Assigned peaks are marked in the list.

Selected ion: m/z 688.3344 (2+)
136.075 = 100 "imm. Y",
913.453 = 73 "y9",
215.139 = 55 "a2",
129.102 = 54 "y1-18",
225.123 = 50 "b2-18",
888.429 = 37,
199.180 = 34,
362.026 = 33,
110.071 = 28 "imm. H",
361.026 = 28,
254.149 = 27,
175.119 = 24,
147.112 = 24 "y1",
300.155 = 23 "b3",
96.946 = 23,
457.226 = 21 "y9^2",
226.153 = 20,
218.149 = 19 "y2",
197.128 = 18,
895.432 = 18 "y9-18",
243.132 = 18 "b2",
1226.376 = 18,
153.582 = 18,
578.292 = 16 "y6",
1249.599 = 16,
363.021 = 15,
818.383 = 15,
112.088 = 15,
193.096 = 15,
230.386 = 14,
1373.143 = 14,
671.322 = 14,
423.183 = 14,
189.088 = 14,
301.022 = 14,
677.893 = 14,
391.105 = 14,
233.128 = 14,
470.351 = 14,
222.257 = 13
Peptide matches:
1. ELGYPTHAGTMAK (confident, 99%)
Elemental formula: C60H94N16O19S
From protein: Putative nitrate ABC transporter, nitrate binding protein NrtA (NITMOv2_1271, A0A0K2GA00)
Organism: Nitrospira moscoviensis
Precursor neutral mass: 1374.654 Da
Order not fixed by the main ion series: E1-L2, P5-H7, A8-M11

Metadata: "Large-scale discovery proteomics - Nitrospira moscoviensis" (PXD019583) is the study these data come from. Taxon: Nitrospira moscoviensis. The sample: run type: fraction series; strain: M-1; genome: NZ_CP011801.1; material: cells; medium: NOB mineral salts medium with nitrite; setting: membrane bioreactor, steady state; extract: soluble protein fraction, high pH reversed-phase fractionated; fraction: high pH fraction 3. Digestion of the proteins employed trypsin. Tandem mass spectra were obtained on Q Exactive.